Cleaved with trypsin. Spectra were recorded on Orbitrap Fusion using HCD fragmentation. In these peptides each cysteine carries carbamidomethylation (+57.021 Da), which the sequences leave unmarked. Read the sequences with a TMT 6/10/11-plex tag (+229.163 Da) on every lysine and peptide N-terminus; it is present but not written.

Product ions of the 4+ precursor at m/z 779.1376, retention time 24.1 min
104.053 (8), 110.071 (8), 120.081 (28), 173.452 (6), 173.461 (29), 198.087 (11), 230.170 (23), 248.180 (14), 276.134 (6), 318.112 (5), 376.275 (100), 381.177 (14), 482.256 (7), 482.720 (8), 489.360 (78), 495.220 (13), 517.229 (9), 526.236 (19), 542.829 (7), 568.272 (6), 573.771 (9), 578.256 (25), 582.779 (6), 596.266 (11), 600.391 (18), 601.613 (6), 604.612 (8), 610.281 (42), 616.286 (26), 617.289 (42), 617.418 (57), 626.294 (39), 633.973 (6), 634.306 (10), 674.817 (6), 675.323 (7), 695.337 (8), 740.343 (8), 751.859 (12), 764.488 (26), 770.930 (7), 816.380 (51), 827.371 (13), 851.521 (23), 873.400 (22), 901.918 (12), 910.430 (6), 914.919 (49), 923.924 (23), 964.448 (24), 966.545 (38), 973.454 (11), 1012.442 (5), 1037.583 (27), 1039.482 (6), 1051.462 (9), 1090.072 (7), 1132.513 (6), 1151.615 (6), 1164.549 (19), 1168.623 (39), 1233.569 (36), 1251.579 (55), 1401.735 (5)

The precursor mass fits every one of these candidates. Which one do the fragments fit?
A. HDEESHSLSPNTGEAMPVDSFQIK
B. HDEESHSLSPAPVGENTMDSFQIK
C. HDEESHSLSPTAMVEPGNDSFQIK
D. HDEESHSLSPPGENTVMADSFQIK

Option D.

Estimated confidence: almost certain
Fragment assignments:
376.275  y1
489.360  y2
617.418  y3
764.488  y4
851.521  y5
966.545  y6
1037.583  y7
1168.623  y8
482.256  b2
740.343  b4
827.371  b5
482.720  b6^2
1051.462  b7
526.236  b7^2
1164.549  b8
582.779  b8^2
1251.579  b9
626.294  b9^2
674.817  b10^2
751.859  b12^2
816.380  b13^2
873.400  b14^2
923.924  b15^2
616.286  b15^3
973.454  b16^2
600.391  y3-17
517.229  b7-18^2
573.771  b8-18^2
1233.569  b9-18
617.289  b9-18^2
914.919  b15-18^2
276.134  int(FQ)
318.112  int(MAD)
381.177  int(PPGE)
495.220  int(PPGEN)
596.266  int(PPGENT)
104.053  immonium M
110.071  immonium H
120.081  immonium F
230.170  tag ion
675.323  b10^2 M+1